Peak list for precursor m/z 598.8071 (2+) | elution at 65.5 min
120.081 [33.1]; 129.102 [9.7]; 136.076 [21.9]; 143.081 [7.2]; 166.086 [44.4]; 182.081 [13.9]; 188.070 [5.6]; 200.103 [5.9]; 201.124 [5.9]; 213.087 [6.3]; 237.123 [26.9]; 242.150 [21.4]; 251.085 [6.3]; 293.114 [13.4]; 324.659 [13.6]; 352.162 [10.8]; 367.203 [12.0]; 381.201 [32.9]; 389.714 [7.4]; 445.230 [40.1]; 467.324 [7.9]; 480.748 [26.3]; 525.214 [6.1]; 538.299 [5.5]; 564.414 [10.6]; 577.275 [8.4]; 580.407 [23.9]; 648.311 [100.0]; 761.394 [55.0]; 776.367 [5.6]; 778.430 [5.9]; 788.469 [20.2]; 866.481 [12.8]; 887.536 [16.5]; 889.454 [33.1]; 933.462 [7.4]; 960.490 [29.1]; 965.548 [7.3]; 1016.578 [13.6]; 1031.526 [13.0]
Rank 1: VHDPAGALQAAF, probability 0.80; or VDHPAGALQAAF, probability 0.20
Observed mass: 1195.600 Da
Peak assignments (best match): imm. F 120.081, int AA 143.081, y1+ 166.086, int QA 200.103, int DP 213.087, y2+ 237.123, int LQ 242.150, b7++ 324.659, b3+ 352.162, b8++ 381.201, b9++ 445.230, b10++ 480.748, int PAGALQ 538.299, b6+ 577.275, b7+ 648.311, b8+ 761.394, b9+ 889.454, b10+ 960.490, b11+ 1031.526

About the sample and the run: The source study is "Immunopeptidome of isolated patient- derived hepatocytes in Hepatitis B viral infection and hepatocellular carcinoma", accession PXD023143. The sample analysed here came from Homo sapiens. Experimental condition: extract: HLA-I bound peptides (immunoprecipitation). The workflow contained no protease digestion step. These are HCD spectra acquired on Orbitrap Fusion Lumos.